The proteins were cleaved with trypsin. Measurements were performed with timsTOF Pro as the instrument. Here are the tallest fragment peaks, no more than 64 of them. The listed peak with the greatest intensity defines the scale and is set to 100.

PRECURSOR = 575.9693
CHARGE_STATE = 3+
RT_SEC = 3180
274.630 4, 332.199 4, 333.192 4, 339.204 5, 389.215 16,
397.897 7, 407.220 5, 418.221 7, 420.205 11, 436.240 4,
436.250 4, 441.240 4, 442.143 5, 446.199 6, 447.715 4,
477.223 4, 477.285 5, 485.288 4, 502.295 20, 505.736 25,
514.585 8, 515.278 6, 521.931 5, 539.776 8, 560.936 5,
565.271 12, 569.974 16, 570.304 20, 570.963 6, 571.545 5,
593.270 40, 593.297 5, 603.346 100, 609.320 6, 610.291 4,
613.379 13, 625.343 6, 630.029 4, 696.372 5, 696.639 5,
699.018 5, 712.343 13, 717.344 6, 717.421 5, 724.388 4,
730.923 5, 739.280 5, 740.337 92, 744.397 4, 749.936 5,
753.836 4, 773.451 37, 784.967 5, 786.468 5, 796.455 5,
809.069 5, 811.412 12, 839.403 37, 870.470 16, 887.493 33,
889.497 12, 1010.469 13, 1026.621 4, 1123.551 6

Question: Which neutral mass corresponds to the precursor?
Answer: It is 1724.886 Da, since (m/z − 1.00728) × 3 gives that value.

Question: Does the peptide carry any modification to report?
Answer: No, nothing to report.

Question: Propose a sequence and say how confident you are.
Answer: DRSSFFVNGLTLGGQK [0.99]

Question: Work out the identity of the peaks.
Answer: y4 at 389.215, b7^2 at 420.205, b4 at 446.199, b8^2 at 477.223, y5 at 502.295, b9^2 at 505.736, a5 at 565.271, b5 at 593.270, y6 at 603.346, a6 at 712.343, b6 at 740.337, y8 at 773.451, a7 at 811.412, b7 at 839.403, y9-17 at 870.470, y9 at 887.493, b9 at 1010.469, b10 at 1123.551

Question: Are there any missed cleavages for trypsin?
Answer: 1 left uncut: after R2.

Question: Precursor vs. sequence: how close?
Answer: The deviation from the calculated m/z of 575.9688 is +0.9 ppm.